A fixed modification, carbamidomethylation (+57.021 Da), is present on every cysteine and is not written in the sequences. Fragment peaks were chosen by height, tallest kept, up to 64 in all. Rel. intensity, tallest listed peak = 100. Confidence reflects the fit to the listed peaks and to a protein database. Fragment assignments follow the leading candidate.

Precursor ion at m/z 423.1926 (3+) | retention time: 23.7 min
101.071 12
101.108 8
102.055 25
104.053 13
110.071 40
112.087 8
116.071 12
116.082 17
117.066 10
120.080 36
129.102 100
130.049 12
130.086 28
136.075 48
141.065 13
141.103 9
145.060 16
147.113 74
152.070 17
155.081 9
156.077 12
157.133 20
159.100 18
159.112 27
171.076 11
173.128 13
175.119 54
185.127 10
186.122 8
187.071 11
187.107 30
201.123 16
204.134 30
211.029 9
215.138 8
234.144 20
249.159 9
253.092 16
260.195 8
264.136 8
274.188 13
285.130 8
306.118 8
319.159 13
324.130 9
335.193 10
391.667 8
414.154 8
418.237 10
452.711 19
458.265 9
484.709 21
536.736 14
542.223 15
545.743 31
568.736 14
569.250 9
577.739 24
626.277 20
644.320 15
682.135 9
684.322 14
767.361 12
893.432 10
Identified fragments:
mz,ion
101.108,Imm-K
104.053,Imm-M
110.071,Imm-H
120.080,Imm-F
129.102,y1-H2O
130.086,y1-NH3
147.113,y1
157.133,a2
185.127,b2
234.144,y2
324.130,int ADH
335.193,y3
452.711,y8-CH4SO²⁺
484.709,y8²⁺
542.223,y9²⁺
545.743,y10-CH4SO²⁺
568.736,y10-H2O²⁺
577.739,y10²⁺
684.322,y6
767.361,y7-CH4SO
Candidates:
1. LADHM[Oxidation]SDFTSK | secure
Mods: oxidation on M5 | Formula: C53H82N14O20S | Calculated monoisotopic mass: 1266.5551 Da | Bonds covered: 7 of 10 | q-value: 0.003

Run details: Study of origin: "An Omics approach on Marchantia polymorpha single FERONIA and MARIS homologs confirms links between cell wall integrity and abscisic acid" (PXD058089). Species: Marchantia polymorpha. Sample conditions: run type: fraction series; material: thallus with rhizoids; pooled conditions: Tak-1, Tak-2, Mpfer-1, Mpmri-1; extract: strong cation exchange fractionation; fraction: SCX fraction 7. Cleaved with trypsin. Acquisition details: instrument Q Exactive Plus, fragmentation HCD.